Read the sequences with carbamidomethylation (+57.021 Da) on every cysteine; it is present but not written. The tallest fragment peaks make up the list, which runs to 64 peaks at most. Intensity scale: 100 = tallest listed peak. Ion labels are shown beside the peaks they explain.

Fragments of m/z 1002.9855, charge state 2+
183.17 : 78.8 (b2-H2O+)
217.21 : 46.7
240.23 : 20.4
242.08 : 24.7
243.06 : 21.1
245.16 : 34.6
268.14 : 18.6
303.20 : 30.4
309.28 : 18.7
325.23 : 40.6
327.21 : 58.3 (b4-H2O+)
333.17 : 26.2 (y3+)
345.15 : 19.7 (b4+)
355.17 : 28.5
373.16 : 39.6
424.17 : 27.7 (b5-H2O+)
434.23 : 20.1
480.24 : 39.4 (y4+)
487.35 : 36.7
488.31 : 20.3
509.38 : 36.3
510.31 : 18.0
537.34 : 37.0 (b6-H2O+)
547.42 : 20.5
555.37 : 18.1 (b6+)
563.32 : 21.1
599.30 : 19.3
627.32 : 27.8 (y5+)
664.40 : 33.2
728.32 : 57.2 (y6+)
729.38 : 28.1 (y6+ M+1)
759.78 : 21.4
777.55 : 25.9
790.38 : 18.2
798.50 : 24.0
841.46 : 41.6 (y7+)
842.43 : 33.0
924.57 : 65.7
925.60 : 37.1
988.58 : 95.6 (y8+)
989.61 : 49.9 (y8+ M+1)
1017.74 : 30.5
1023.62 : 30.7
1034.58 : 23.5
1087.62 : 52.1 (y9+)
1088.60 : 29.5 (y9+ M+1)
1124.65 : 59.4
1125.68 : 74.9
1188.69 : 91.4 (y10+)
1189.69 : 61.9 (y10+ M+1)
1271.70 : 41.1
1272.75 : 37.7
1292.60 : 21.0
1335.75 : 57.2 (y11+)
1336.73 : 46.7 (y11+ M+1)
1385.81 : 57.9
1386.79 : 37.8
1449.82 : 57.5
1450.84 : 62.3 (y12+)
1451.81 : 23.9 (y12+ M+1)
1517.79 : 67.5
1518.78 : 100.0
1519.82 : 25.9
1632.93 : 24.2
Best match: EASGPIN[+0.9840]FTVFLTM[+15.9949]FGEK (0.70) / EASGPINFTVFLTM[+15.9949]FGEK as its M+1 isotope (0.15)
The 1 Da shift has two readings: isotope or deamidation.
From protein: Myosin regulatory light chain 11 (MYL11, Q96A32)
Protein positions: 73-90
Protein's organism: Homo sapiens
Observed mass: 2003.956 Da

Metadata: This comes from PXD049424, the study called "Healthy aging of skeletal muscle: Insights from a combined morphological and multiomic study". Sample source (organism): Homo sapiens. Label-free proteomic profiling of healthy human skeletal muscle biopsies from two groups, to describe molecular differences in muscle under physiological conditions. The proteomes of the two groups were compared as part of a combined morphological, transcriptomic and proteomic study. The proteins had been digested by trypsin. MS2 spectra: HCD, acquired on Orbitrap Fusion Lumos. Fragment masses are of low resolution, good to about 0.5 m/z.